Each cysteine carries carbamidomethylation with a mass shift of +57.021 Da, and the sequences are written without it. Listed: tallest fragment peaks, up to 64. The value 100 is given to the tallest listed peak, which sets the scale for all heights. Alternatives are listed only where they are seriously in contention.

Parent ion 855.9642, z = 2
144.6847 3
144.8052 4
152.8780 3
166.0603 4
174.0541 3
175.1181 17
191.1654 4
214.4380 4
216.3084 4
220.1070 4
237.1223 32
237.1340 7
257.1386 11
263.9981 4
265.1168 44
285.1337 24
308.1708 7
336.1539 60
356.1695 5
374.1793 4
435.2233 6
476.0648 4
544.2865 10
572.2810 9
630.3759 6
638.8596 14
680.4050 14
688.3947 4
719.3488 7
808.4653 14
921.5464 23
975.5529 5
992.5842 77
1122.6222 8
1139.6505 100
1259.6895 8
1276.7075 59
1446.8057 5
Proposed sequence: TYAVHFALQYLTKR
Chance of being right: 0.99
Formula: C81H123N21O20
Matched intensity: 92%
Source protein: acyl-CoA oxidase (Fjoh_3394, A5FEF7)
Species: Flavobacterium johnsoniae
Observed mass: 1709.914 Da
Residues the ladder does not order: T1-Y2, Y10-K13
Identified fragments:
y1 +R 175.1181
y5 680.4050
y6 +Q 808.4653
y7 +L 921.5464
y8 +A 992.5842
y9 +F 1139.6505
y10 +H 1276.7075
y10^2 638.8596
y11^2 +V 688.3947
y12 +A 1446.8057
b2 +TY 265.1168
b3 +A 336.1539
b4 +V 435.2233
b5 +H 572.2810
b6 +F 719.3488
y8-NH3 975.5529
y9-NH3 1122.6222
y10-NH3 1259.6895
a2 237.1223
a5 544.2865
VH internal 237.1340
HF-CO internal 257.1386
HF internal 285.1337
AVH internal 308.1708
HFA internal 356.1695

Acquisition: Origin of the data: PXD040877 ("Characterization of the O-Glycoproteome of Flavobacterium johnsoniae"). organism=Flavobacterium johnsoniae UW101. Recorded for this sample: strain: UW101; material: soluble fraction; extract: SDS-PAGE gel bands, trypsin digest. Proteins were proteolysed with trypsin. MS used: Orbitrap Fusion Lumos.